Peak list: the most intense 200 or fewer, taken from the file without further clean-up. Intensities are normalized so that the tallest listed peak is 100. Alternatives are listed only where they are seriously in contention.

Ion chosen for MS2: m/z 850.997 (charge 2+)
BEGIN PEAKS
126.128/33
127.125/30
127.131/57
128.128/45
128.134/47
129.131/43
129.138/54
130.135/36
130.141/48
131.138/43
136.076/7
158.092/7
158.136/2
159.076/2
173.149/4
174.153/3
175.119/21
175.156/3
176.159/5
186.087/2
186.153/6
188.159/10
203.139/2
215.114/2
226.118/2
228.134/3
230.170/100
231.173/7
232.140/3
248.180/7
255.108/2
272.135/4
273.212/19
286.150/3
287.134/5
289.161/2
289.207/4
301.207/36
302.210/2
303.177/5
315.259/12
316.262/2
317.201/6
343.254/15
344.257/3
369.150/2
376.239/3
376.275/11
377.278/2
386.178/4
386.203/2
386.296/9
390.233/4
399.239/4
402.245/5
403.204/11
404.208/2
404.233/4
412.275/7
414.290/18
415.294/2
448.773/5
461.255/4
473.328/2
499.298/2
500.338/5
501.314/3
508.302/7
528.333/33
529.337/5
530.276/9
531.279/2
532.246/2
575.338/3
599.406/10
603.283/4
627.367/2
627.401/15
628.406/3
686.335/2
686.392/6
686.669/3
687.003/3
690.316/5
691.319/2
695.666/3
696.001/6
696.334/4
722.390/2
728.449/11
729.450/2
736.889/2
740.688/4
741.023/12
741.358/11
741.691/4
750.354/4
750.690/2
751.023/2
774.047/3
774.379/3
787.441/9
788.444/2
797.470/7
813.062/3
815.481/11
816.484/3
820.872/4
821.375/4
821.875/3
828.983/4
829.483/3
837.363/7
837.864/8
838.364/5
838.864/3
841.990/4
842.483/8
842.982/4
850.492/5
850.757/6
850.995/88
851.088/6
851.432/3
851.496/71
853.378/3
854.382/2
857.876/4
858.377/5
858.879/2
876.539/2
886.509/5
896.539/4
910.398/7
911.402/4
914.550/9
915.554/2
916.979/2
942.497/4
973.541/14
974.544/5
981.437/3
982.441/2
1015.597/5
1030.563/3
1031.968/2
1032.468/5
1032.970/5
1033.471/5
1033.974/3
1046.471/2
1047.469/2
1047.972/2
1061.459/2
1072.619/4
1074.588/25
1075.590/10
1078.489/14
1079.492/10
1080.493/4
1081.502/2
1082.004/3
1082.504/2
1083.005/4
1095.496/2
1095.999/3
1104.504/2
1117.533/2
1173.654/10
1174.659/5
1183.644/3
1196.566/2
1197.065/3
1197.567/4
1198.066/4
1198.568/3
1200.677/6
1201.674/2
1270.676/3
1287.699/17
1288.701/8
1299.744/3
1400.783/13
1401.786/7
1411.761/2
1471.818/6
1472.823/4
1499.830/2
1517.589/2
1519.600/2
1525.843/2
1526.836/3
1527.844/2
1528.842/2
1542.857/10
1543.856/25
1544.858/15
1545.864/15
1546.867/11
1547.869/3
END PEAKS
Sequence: (+229.16)-ALNVTSVTGQVVAGR
ID confidence: 99%
PTMs: a TMT 6/10/11-plex tag on the N-terminus | Intensity explained: 66% | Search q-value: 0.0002 | Protein match: GEO08281p1 (Dmel\CG8066, Q9VFI3) | Position in protein: 42-56 | Measured neutral mass: 1699.979 Da | Order not shown by the fragments: none
Peak labels: 126.128 (reporter); 127.125 (reporter); 127.131 (reporter); 128.128 (reporter); 128.134 (reporter); 129.131 (reporter); 129.138 (reporter); 130.135 (reporter); 130.141 (reporter); 131.138 (reporter); 158.092 (y_1-NH3+); 159.076 (int(TG)); 175.119 (y_1+); 186.087 (int(GQ)); 215.114 (y_2-NH3+); 228.134 (int(LN)); 230.170 (intact tag); 231.173 (intact tag isotope); 232.140 (y_2+); 273.212 (a_1+); 286.150 (y_3-NH3+); 287.134 (int(TGQ)); 301.207 (b_1+); 302.210 (b_1+ isotope); 303.177 (y_3+); 386.203 (int(VTGQ)); 386.296 (a_2+); 402.245 (y_4+); 414.290 (b_2+); 415.294 (b_2+ isotope); 500.338 (a_3+); 501.314 (y_5+); 528.333 (b_3+); 529.337 (b_3+ isotope); 599.406 (a_4+); 627.401 (b_4+); 628.406 (b_4+ isotope); 686.392 (y_7+); 728.449 (b_5+); 729.450 (b_5+ isotope); 787.441 (y_8+); 788.444 (y_8+ isotope); 797.470 (b_6-H2O+); 815.481 (b_6+); 816.484 (b_6+ isotope); 841.990 (p-H2O++); 842.483 (p-NH3++); 842.982 (p-NH3++ isotope); 850.995 (p++); 851.496 (p++ isotope); 886.509 (y_9+); 896.539 (b_7-H2O+); 914.550 (b_7+); 915.554 (b_7+ isotope); 973.541 (y_10+); 974.544 (y_10+ isotope); 1015.597 (b_8+); 1072.619 (b_9+); 1074.588 (y_11+); 1075.590 (y_11+ isotope); 1173.654 (y_12+); 1174.659 (y_12+ isotope); 1183.644 (b_10-NH3+); 1200.677 (b_10+); 1201.674 (b_10+ isotope); 1270.676 (y_13-NH3+); 1287.699 (y_13+); 1288.701 (y_13+ isotope); 1299.744 (b_11+); 1400.783 (y_14+); 1401.786 (y_14+ isotope)

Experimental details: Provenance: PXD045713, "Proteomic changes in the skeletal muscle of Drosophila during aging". Sample organism: Drosophila melanogaster. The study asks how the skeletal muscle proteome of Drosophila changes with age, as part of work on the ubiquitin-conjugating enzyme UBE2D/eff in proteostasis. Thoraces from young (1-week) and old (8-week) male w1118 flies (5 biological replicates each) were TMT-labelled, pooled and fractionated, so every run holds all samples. The sample: run type: fraction series; strain: w1118; material: thorax (skeletal muscle), male; mixed conditions: age 1 week and 8 weeks; fraction: 1. Digest: trypsin. Mass spectrometer Orbitrap Fusion, fragmentation HCD.